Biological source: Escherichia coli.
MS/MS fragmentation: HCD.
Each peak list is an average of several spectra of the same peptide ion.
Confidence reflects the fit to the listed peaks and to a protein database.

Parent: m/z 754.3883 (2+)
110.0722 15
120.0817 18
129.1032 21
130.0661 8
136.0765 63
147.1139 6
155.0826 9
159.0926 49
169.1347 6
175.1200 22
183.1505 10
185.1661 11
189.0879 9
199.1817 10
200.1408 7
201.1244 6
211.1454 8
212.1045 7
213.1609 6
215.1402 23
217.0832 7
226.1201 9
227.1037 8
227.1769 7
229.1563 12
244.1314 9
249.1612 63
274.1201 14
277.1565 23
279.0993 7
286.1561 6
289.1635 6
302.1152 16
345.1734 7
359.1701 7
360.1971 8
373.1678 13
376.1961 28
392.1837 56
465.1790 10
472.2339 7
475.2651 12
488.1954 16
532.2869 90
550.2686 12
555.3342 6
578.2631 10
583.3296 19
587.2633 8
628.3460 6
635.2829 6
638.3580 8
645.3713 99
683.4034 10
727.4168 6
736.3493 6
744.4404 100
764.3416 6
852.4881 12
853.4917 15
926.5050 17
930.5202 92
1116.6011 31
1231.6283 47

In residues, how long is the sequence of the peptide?
Residue count: 12.

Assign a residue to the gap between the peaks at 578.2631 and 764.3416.
Here the gap is 186.0785, a match for tryptophan (W) with its residue mass of 186.0793.

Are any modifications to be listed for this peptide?
Negative.

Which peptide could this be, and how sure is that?
LYDWWVLGVSNR (confident)

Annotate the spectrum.
136.0765 Imm-Y | 159.0926 Imm-W | 175.1200 y1 | 185.1661 int VL-CO | 213.1609 int VL | 226.1201 int GVS-H2O | 244.1314 int GVS | 249.1612 a2 | 274.1201 int DW-CO | 277.1565 b2 | 279.0993 int YD | 286.1561 int WV | 289.1635 y2 | 302.1152 int DW | 345.1734 int WW-CO | 359.1701 y3-NH3 | 373.1678 int WW | 376.1961 y3 | 392.1837 b3 | 465.1790 int YDW | 472.2339 int WWV | 475.2651 y4 | 488.1954 int DWW | 532.2869 y5 | 550.2686 a4 | 578.2631 b4 | 587.2633 int DWWV | 628.3460 y6-NH3 | 645.3713 y6 | 727.4168 y7-NH3 | 736.3493 a5 | 744.4404 y7 | 764.3416 b5 | 930.5202 y8 | 1116.6011 y9 | 1231.6283 y10

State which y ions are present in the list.
y1, y2, y3, y4, y5, y6, y7, y8, y9 and y10.

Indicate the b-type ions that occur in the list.
b2, b3, b4 and b5.

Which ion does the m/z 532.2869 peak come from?
The annotation at m/z 532.2869 is y5, which stands for the last 5 residues (GVSNR), charge 1+.